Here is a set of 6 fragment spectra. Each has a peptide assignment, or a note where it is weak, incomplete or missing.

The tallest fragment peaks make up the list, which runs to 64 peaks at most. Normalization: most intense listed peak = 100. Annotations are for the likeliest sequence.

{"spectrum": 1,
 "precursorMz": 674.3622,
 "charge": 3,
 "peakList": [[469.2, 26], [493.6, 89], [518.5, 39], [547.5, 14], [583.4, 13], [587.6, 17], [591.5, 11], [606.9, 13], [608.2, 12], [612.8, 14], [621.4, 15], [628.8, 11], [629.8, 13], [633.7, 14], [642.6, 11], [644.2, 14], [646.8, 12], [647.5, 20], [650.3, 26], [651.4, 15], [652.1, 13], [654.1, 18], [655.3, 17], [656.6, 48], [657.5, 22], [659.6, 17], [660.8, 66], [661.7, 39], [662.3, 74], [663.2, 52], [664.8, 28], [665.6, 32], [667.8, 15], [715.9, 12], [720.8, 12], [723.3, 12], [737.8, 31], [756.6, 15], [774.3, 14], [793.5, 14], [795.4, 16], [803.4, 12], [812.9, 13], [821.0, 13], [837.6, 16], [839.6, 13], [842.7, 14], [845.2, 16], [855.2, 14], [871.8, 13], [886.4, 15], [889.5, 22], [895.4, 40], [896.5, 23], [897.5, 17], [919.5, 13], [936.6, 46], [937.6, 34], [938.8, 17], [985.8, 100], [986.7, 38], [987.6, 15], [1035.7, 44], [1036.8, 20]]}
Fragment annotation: [(493.6, "y(9) 2+"), (518.5, "b(9) 2+"), (547.5, "y(5)"), (642.6, "y(6)-H2O"), (660.8, "y(6)"), (737.8, "b(13) 2+"), (795.4, "y(14) 2+"), (837.6, "b(7)"), (895.4, "y(16) 2+"), (936.6, "b(8)"), (985.8, "y(9)"), (986.7, "y(9) 13C"), (1035.7, "b(9)"), (1036.8, "b(9) 13C")]
Likeliest peptide: MVSNLYEVVPDILLETGK at M+1
Conf.: favoured, 80%
Runners-up: -

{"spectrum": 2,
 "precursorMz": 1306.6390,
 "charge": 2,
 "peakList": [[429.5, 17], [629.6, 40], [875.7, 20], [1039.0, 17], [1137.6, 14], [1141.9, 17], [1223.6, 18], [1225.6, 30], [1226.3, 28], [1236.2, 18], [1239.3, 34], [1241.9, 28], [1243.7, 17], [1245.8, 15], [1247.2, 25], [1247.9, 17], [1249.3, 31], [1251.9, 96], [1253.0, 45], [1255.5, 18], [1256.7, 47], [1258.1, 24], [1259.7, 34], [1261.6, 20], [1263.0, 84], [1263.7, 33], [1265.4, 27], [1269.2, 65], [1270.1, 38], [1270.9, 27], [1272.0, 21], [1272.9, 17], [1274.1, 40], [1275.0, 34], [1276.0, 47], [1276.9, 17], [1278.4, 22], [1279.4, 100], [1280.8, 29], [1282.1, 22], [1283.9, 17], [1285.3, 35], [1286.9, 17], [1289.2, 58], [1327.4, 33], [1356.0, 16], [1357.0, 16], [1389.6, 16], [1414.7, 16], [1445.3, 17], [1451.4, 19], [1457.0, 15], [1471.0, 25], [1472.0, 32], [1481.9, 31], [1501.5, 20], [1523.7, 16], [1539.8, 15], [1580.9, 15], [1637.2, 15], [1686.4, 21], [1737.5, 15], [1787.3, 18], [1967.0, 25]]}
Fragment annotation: [(629.6, "y(6)"), (875.7, "y(8)"), (1256.7, "b(13)"), (1471.0, "y(13)")]
Likeliest peptide: QGGVGLNAQTSQDSTEYFVSLPANK at M+1
Conf.: uncertain, 45%
Runners-up: -

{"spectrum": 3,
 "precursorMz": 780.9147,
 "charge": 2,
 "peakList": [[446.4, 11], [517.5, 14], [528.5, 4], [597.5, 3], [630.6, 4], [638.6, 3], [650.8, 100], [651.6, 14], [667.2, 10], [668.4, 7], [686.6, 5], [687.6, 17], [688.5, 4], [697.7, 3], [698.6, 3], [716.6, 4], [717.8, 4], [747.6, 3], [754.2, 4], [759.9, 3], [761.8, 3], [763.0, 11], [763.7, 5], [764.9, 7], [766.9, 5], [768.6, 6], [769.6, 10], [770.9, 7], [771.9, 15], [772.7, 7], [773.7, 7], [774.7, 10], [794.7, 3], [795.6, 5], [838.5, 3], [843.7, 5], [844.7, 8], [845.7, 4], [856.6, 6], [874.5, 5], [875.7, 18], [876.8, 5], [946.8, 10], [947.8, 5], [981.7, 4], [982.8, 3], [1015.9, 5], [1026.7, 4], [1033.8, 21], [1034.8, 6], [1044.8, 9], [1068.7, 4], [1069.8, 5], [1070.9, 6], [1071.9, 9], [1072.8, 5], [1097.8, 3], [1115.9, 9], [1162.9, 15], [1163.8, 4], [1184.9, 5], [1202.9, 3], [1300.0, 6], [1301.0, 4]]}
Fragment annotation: [(446.4, "y(4)"), (517.5, "y(5)"), (528.5, "b(5)"), (597.5, "b(6)-H2O"), (630.6, "y(6)"), (638.6, "y(13) 2+"), (686.6, "b(7)"), (687.6, "y(7)"), (688.5, "y(7) 13C"), (769.6, "b(8)-H2O"), (771.9, "precursor-H2O 2+"), (774.7, "y(8)"), (856.6, "b(9)-H2O"), (874.5, "b(9)"), (875.7, "y(9)"), (876.8, "y(9) 13C"), (946.8, "y(10)"), (947.8, "y(10) 13C"), (1015.9, "y(11)-H2O"), (1026.7, "b(11)-H2O"), (1033.8, "y(11)"), (1034.8, "y(11) 13C"), (1044.8, "b(11)"), (1097.8, "b(12)-H2O"), (1115.9, "b(12)"), (1162.9, "y(12)"), (1163.8, "y(12) 13C"), (1202.9, "b(13)")]
Likeliest peptide: N(+0.98)GLLESATSGIASLAR
Conf.: secure, 98%
Runners-up: -

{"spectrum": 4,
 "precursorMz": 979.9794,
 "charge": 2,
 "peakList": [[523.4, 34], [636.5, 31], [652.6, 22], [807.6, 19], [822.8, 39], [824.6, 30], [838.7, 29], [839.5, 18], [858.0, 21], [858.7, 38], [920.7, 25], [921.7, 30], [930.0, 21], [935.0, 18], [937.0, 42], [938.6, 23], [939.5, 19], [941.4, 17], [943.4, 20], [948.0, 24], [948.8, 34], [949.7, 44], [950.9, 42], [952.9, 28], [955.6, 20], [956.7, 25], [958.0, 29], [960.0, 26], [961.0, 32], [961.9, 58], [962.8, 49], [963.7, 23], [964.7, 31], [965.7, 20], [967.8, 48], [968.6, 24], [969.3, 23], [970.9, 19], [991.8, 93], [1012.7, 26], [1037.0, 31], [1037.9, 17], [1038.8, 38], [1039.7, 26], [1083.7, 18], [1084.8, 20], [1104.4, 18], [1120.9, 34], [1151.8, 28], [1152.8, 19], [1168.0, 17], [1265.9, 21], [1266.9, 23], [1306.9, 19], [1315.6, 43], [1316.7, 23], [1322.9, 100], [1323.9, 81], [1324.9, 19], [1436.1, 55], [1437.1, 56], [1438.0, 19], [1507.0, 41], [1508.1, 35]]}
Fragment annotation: [(523.4, "b(6)"), (636.5, "b(7)"), (652.6, "y(6)"), (807.6, "b(9)"), (822.8, "y(15) 2+"), (838.7, "y(7)"), (839.5, "y(7) 13C"), (920.7, "b(10)"), (967.8, "y(8)"), (968.6, "y(8) 13C"), (970.9, "precursor-H2O 2+"), (991.8, "b(11)"), (1038.8, "y(9)"), (1039.7, "y(9) 13C"), (1120.9, "b(12)"), (1151.8, "y(10)"), (1152.8, "y(10) 13C"), (1265.9, "y(11)"), (1306.9, "b(13)"), (1322.9, "y(12)"), (1323.9, "y(12) 13C"), (1436.1, "y(13)"), (1437.1, "y(13) 13C"), (1507.0, "y(14)"), (1508.1, "y(14) 13C")]
Likeliest peptide: GADAHALGNLAEWFTASAR at M+1
Conf.: secure, 99%
Runners-up: -

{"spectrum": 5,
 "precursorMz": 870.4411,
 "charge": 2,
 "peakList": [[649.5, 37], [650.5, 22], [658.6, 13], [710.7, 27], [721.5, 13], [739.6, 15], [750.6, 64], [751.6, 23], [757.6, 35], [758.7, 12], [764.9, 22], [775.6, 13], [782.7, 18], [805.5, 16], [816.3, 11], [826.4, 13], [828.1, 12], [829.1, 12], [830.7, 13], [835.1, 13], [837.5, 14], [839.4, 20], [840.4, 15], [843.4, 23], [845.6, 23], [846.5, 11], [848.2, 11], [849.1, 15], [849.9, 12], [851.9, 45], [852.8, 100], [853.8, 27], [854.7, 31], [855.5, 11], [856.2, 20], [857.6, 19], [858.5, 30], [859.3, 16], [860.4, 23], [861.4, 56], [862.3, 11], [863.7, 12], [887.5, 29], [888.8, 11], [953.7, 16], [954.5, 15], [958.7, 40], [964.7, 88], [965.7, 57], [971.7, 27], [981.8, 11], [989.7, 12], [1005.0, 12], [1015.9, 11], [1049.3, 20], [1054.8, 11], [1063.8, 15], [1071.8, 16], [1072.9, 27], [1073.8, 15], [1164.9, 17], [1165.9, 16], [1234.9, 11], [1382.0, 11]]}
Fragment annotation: [(649.5, "y(6)"), (750.6, "y(7)"), (751.6, "y(7) 13C"), (757.6, "b(8)-H2O"), (758.7, "b(8)-H2O 13C"), (775.6, "b(8)"), (845.6, "y(8)-H2O"), (846.5, "y(8)-H2O 13C"), (858.5, "b(9)-H2O"), (861.4, "precursor-H2O 2+"), (863.7, "y(8)"), (964.7, "y(9)"), (965.7, "y(9) 13C"), (971.7, "b(10)-H2O"), (989.7, "b(10)"), (1063.8, "y(10)"), (1164.9, "y(11)"), (1165.9, "y(11) 13C")]
Likeliest peptide: GTLSSETVTLTSTQGEK at M+1
Conf.: probable, 90%
Runners-up: -

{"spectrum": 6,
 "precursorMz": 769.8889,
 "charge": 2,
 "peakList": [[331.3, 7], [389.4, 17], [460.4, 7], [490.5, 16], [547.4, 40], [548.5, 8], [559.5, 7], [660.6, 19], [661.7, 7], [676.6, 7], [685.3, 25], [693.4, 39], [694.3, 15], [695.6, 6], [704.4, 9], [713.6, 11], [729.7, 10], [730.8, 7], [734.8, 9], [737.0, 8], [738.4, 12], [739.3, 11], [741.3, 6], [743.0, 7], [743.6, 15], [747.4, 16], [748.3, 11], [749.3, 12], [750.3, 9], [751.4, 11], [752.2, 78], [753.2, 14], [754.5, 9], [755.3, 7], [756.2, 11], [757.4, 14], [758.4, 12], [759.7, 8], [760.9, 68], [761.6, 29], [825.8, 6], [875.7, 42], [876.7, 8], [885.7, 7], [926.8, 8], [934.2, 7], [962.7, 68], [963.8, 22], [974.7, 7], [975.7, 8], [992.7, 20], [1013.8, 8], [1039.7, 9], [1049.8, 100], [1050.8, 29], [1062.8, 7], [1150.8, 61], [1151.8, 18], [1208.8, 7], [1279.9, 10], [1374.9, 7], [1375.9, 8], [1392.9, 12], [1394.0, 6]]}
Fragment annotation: [(331.3, "y(3)"), (389.4, "b(3)"), (460.4, "y(4)"), (490.5, "b(4)"), (547.4, "y(5)"), (548.5, "y(5) 13C"), (559.5, "b(5)-H2O"), (660.6, "y(6)"), (661.7, "y(6) 13C"), (685.3, "y(12) 2+"), (713.6, "y(13) 2+"), (760.9, "precursor-H2O 2+"), (875.7, "y(8)"), (876.7, "y(8) 13C"), (962.7, "y(9)"), (963.8, "y(9) 13C"), (974.7, "b(9)-H2O"), (975.7, "b(9)-NH3"), (992.7, "b(9)"), (1049.8, "y(10)"), (1050.8, "y(10) 13C"), (1062.8, "b(10)-NH3"), (1150.8, "y(11)"), (1151.8, "y(11) 13C"), (1208.8, "b(11)"), (1374.9, "b(13)-H2O"), (1375.9, "b(13)-NH3"), (1392.9, "b(13)"), (1394.0, "b(13) 13C")]
Likeliest peptide: LGW(+31.99)TSSTNLSEALK
Conf.: probable, 90%
Runners-up: -

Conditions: The sample is from Selaginella moellendorffii. Digestion of the proteins employed trypsin. MS/MS acquired on Orbitrap Fusion Lumos. Low-resolution MS/MS; allow 0.5 m/z on fragment masses.